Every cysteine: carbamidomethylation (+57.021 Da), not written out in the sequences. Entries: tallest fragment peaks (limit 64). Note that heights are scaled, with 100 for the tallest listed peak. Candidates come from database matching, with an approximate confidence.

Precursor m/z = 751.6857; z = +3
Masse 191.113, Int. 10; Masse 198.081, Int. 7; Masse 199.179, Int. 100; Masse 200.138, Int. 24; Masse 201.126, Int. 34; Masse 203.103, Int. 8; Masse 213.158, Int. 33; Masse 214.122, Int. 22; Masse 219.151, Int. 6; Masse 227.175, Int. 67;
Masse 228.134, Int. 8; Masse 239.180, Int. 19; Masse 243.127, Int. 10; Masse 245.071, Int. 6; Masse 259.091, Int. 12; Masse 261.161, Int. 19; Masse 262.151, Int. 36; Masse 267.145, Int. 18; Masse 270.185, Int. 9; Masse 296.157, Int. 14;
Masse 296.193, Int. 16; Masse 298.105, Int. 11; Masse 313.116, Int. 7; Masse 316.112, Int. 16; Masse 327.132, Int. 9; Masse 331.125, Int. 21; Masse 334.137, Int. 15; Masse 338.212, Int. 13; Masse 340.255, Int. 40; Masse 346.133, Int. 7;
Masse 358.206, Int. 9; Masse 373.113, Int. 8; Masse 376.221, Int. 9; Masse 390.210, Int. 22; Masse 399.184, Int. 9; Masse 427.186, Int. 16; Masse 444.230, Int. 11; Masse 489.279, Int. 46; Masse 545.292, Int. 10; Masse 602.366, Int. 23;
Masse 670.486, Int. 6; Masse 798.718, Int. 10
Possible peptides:
- QSDIETCFGEEGANLIVQSR, probability 90%
Modified residues: only the fixed ones
Molecular formula: C93H149N27O36S
Calculated monoisotopic mass: 2252.0379 Da
Precursor mass error: -1.2 ppm
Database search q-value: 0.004
Protein's organism: Anser cygnoides
Stretches of unproven order: Q1-D3, I4-L15, S19-R20
Peaks accounted for:
| m/z | ion |
|---|---|
| 262.15 | y2 |
| 390.21 | y3 |
| 489.28 | y4 |
| 602.37 | y5 |
| 331.13 | b3 |
| 313.12 | b3-H2O |
| 427.19 | b4-NH3 |
| 298.11 | int(GEE-H2O) |
| 316.11 | int(GEE) |
| 334.14 | int(FGE) |

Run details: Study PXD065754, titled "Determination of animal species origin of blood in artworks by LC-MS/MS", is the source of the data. Proteolytic enzyme: trypsin. The instrument used was timsTOF HT.